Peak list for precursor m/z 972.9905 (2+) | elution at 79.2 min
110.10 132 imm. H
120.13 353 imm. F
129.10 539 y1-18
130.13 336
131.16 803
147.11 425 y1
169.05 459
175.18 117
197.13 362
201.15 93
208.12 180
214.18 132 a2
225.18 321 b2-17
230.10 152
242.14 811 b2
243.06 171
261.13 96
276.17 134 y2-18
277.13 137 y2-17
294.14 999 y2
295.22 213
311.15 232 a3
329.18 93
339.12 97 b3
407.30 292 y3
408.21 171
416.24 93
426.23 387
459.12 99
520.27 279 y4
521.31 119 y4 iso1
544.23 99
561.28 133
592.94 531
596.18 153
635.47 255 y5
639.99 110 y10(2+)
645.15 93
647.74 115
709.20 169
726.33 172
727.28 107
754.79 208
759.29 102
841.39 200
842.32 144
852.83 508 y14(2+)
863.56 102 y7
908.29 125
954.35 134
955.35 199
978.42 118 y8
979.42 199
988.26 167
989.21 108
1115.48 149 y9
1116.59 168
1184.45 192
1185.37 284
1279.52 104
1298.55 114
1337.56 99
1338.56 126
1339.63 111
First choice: LQPVNDYHDIDDILFK
Probability: 99%
PTMs: none; Intensity explained: 43%; Bond coverage: 11 of 15; Residues whose order the peaks leave open: L1-Q2, V4-D6, I10-D11

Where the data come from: The biological material was derived from Salmonella phage SPN3US. Conditions of this sample: material: cells; medium: M9CA medium with glucose. The protein sample was treated with trypsin for digestion. MS/MS acquired on Orbitrap Fusion Lumos. The fragment scans are low resolution (about ±0.5 m/z).